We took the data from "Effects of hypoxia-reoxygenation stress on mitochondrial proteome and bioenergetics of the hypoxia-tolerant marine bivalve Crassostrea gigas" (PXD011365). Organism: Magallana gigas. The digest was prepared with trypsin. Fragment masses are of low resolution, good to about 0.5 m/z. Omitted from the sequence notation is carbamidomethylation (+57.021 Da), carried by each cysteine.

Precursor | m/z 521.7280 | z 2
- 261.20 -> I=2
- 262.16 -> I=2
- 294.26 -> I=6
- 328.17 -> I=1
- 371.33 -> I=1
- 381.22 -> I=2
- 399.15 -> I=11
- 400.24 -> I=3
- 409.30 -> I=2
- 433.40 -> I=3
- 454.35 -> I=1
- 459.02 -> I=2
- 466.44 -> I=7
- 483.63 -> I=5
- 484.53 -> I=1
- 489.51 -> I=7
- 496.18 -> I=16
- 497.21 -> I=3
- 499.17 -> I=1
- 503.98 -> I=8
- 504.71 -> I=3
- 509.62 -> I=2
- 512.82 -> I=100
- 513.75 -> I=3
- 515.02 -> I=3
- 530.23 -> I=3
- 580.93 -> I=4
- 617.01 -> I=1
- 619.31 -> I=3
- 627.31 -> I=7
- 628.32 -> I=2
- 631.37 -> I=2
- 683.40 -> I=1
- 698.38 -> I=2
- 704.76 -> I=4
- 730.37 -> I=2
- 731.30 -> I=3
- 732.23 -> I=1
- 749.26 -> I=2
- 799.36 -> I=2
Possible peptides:
- QDTAMSDFK - very strong
Calculated monoisotopic mass: 1041.4437 Da; Error: -2.2 ppm; Share of listed intensity explained: 66%; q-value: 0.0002; Order taken from the database: Q1-D2, T3-A4, S6-D7, F8-K9
Assigned peaks:
- 261.20 -> I=2 = n/a
- 262.16 -> I=2 = n/a
- 294.26 -> I=6 = y2
- 328.17 -> I=1 = n/a
- 371.33 -> I=1 = n/a
- 381.22 -> I=2 = n/a
- 399.15 -> I=11 = b4-NH3
- 400.24 -> I=3 = n/a
- 409.30 -> I=2 = n/a
- 433.40 -> I=3 = n/a
- 454.35 -> I=1 = n/a
- 459.02 -> I=2 = n/a
- 466.44 -> I=7 = n/a
- 483.63 -> I=5 = n/a
- 484.53 -> I=1 = n/a
- 489.51 -> I=7 = n/a
- 496.18 -> I=16 = y4
- 497.21 -> I=3 = y4 isotope
- 499.17 -> I=1 = n/a
- 503.98 -> I=8 = n/a
- 504.71 -> I=3 = n/a
- 509.62 -> I=2 = n/a
- 512.82 -> I=100 = p-H2O++
- 513.75 -> I=3 = n/a
- 515.02 -> I=3 = n/a
- 530.23 -> I=3 = b5-NH3
- 580.93 -> I=4 = n/a
- 617.01 -> I=1 = n/a
- 619.31 -> I=3 = n/a
- 627.31 -> I=7 = y5
- 628.32 -> I=2 = y5 isotope
- 631.37 -> I=2 = n/a
- 683.40 -> I=1 = n/a
- 698.38 -> I=2 = n/a
- 704.76 -> I=4 = n/a
- 730.37 -> I=2 = n/a
- 731.30 -> I=3 = b7-H2O
- 732.23 -> I=1 = n/a
- 749.26 -> I=2 = b7
- 799.36 -> I=2 = y7